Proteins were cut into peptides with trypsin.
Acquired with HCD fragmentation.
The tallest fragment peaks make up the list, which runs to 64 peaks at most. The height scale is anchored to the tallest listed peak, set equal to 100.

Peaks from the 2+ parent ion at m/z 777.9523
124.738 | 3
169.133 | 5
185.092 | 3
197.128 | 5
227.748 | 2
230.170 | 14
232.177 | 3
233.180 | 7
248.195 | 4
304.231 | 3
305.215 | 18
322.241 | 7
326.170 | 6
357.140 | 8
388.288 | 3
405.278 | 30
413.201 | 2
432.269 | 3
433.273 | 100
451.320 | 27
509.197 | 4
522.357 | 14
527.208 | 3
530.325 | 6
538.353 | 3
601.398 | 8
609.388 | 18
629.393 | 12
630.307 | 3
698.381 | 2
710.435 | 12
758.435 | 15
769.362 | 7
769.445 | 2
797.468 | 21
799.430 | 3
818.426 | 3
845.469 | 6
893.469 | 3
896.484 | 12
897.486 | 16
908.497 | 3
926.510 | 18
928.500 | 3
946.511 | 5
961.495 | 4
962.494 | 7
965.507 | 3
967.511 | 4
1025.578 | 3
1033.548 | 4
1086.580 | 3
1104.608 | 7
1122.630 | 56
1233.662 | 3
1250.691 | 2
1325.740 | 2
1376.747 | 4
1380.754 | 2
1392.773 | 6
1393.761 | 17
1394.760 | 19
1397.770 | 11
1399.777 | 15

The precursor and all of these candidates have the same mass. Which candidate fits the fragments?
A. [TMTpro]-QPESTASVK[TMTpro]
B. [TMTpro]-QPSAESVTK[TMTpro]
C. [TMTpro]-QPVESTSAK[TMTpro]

C - [TMTpro]-QPVESTSAK[TMTpro]. Compare the matched b and y ions: 6 for A, 6 for B and 15 for C.

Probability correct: 99%
Peak labels:
internal PV-CO: 169.13
internal PV: 197.13
whole tag: 305.22
internal PVE: 326.17
a1: 405.28
internal PVES: 413.20
b1: 433.27
y1: 451.32
y2: 522.36
b2: 530.33
a3: 601.40
y3: 609.39
b3: 629.39
y4: 710.44
b4: 758.44
precursor-NH3++: 769.45
y5: 797.47
b5: 845.47
y6-H2O: 908.50
y6: 926.51
b6-H2O: 928.50
b6: 946.51
y7: 1025.58
b7: 1033.55
b8-H2O: 1086.58
y8: 1122.63